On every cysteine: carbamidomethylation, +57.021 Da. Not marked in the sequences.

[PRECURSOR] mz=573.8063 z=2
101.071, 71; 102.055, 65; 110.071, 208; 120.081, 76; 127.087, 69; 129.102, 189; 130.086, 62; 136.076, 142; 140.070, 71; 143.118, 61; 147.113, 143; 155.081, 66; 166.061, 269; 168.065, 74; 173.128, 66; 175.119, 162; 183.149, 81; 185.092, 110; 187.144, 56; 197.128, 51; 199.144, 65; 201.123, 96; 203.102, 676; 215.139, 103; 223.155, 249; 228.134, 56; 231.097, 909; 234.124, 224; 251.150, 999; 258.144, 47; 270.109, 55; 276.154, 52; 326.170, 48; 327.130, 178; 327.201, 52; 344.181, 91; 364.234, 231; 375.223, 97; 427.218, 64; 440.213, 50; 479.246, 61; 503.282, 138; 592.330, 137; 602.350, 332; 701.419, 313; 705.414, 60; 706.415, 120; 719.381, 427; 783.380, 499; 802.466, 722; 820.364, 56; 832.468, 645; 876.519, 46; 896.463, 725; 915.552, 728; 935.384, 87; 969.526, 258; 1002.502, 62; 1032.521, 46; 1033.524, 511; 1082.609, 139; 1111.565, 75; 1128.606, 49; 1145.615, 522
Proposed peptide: LHLGYM[Oxidation]QIR
Probability correct: 95%
Error: -3.1 ppm
Explained intensity: 39%
Backbone bonds with an ion: 4 of 8
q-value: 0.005
Neutral mass: 1145.598 Da
Stretches of unproven order: G4-I8
Peak labels: 251.150 -> b2+, 896.463 -> y7+, 832.468 -> y7-CH4SO+, 1033.524 -> y8+, 783.380 -> y6+, 719.381 -> y6-CH4SO+, 969.526 -> y8-CH4SO+, 223.155 -> a2+, 364.234 -> b3+, 110.071 -> imm. H, 175.119 -> y1+, 136.076 -> imm. Y, 101.071 -> imm. Q

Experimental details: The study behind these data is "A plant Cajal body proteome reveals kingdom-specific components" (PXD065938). Derived from Nicotiana benthamiana. Recorded for this sample: material: leaf nuclear fractions and isolated Cajal bodies; extract: fluorescence-activated sorted nuclei and particles, crosslink reversed; method: label-free, Orbitrap Exploris 480, top20 HCD; pooled peak list. Protein cleavage by trypsin. Fragment m/z values are singly charged equivalents where a charge could be assigned, and as recorded otherwise.